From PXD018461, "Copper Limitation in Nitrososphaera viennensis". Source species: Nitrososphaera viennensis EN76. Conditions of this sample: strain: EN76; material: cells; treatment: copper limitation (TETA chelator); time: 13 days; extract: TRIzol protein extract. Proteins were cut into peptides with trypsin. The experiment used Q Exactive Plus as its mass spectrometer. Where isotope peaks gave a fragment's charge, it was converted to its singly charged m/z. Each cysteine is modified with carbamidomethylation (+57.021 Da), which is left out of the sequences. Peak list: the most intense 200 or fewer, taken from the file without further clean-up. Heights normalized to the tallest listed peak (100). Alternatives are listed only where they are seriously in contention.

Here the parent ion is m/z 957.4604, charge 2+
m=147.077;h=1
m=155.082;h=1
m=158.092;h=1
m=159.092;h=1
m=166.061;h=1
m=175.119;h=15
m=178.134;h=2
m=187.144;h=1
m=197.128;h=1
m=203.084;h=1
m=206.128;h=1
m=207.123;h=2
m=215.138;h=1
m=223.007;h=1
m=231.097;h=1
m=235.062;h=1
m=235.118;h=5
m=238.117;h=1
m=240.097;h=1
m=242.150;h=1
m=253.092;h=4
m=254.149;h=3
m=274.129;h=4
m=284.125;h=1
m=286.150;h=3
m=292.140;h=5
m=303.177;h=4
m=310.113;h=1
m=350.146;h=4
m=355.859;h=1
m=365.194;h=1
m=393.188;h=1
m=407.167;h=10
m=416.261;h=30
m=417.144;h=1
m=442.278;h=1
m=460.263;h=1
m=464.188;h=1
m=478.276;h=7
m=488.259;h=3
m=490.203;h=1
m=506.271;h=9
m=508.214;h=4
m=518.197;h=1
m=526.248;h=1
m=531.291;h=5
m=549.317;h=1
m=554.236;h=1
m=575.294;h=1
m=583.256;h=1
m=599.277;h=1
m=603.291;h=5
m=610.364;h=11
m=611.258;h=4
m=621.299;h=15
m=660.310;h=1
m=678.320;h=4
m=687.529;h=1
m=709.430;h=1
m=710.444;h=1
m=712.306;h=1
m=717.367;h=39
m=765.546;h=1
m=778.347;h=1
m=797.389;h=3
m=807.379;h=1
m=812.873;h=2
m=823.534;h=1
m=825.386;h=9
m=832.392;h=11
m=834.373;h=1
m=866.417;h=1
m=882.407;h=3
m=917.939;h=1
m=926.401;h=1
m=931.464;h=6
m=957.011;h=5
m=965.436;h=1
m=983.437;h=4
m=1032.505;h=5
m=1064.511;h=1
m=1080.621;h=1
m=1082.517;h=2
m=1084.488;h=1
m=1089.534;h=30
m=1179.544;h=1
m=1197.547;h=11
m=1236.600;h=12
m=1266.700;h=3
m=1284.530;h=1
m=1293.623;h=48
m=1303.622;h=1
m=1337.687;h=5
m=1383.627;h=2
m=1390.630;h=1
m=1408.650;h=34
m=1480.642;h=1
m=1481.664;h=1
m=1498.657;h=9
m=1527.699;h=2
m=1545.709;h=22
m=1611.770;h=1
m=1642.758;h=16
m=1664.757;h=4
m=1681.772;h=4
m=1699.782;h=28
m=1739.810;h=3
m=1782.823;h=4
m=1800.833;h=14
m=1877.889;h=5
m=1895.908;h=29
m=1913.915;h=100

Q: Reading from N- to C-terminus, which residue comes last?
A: Arginine, written R.

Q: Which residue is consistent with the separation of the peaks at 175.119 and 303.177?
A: gap=128.058; residue=glutamine (Q); residue mass=128.059

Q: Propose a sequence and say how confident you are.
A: LTGPHDGFGTVDWDLQR (firm)

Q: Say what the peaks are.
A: 175.119 [y1]; 303.177 [y2]; 416.261 [y3]; 531.291 [y4]; 717.367 [y5]; 832.392 [y6]; 931.464 [y7]; 1032.505 [y8]; 1089.534 [y9]; 1236.600 [y10]; 1293.623 [y11]; 1408.650 [y12]; 1545.709 [y13]; 1642.758 [y14]; 1699.782 [y15]; 1800.833 [y16]; 215.138 [b2]; 506.271 [b5]; 621.299 [b6]; 678.320 [b7]; 825.386 [b8]; 882.407 [b9]; 1082.517 [b11]; 1197.547 [b12]; 599.277 [b12++]; 1383.627 [b13]; 1498.657 [b14]; 1739.810 [b16]; 158.092 [y1-NH3]; 286.150 [y2-NH3]; 1390.630 [y12-H2O]; 1527.699 [y13-H2O]; 812.873 [y14-H2O++]; 1681.772 [y15-H2O]; 1782.823 [y16-H2O]; 197.128 [b2-H2O]; 254.149 [b3-H2O]; 488.259 [b5-H2O]; 603.291 [b6-H2O]; 660.310 [b7-H2O]; 807.379 [b8-H2O]; 1064.511 [b11-H2O]; 1179.544 [b12-H2O]; 1480.642 [b14-H2O]; 187.144 [a2]; 478.276 [a5]; 797.389 [a8]; 1913.915 [parent]; 155.082 [internal-GP]; 207.123 [internal-PH-CO]; 235.118 [internal-PH]; 242.150 [internal-LQ]; 253.092 [internal-HD]; 292.140 [internal-GPH]; 310.113 [internal-HDG]; 350.146 [internal-PHD]; 393.188 [internal-TGPH]; 407.167 [internal-GPHD]; 554.236 [internal-PHDGF]; 611.258 [internal-PHDGFG]; 159.092 [immonium W]

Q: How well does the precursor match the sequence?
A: The error is -0.3 ppm, given a calculated m/z of 957.4607.

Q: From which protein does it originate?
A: Fructose-1,6-bisphosphate aldolase/phosphatase (fbp, A0A060HR72), residues 301 to 317.

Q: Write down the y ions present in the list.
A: y1, y2, y3, y4, y5, y6, y7, y8, y9, y10, y11, y12, y13, y14, y15 and y16.

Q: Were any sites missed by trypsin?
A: Zero missed sites.